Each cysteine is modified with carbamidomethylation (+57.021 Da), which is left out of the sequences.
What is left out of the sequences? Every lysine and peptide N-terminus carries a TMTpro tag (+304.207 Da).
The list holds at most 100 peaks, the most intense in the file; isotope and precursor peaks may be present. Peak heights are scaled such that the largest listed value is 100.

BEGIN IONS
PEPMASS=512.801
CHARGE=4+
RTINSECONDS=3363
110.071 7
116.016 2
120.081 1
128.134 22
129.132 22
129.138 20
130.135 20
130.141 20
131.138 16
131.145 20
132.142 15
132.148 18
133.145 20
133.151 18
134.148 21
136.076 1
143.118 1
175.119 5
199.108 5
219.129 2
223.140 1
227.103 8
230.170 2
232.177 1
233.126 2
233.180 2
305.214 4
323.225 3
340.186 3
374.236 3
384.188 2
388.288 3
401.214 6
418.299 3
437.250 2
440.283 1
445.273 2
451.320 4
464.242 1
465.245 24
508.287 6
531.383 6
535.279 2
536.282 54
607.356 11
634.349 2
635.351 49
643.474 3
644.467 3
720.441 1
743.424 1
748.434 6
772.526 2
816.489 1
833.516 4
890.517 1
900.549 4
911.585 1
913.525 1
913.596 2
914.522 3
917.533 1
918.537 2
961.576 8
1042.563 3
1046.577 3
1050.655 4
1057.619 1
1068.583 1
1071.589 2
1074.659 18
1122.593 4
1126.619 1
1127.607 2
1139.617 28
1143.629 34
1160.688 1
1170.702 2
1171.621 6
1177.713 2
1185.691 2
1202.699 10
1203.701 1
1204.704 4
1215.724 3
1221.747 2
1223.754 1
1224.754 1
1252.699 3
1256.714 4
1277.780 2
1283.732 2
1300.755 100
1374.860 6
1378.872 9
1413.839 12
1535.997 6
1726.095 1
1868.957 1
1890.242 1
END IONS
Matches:
  CAVLPEIQKPER, 99%
Molecular formula: C78[13C]14H156N20[15N]4O25S
Matched intensity: 72%
Measured neutral mass: 2047.175 Da
Order not shown by the fragments: P5-E6, P10-E11
Marked peaks:
y8: 1300.755
b2: 536.282
b3: 635.351
b1: 465.245
tag reporter: 128.134
tag reporter: 129.132
tag reporter: 134.148
tag reporter: 133.145
tag reporter: 131.145
tag reporter: 130.135
tag reporter: 130.141
tag reporter: 129.138
tag reporter: 132.148
y6: 1074.659
tag reporter: 133.151
tag reporter: 131.138
tag reporter: 132.142
y9: 1413.839
a3: 607.356
internal PE: 227.103
y5: 961.576
a2: 508.287
y3: 401.214
b4: 748.434
internal PE-28: 199.108
y1: 175.119
internal PEIQK: 900.549
tag ion: 305.214
y4: 833.516
internal LPE: 340.186
y8-17: 1283.732
y3-17: 384.188
a1: 437.250
y7-18: 1185.691
y4-17: 816.489
a4: 720.441

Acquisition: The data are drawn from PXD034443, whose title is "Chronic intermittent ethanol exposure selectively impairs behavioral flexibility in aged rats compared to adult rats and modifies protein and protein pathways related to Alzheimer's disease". The sample was sourced from Rattus norvegicus. Peptides were generated by digestion with trypsin. Measured on Q Exactive HF.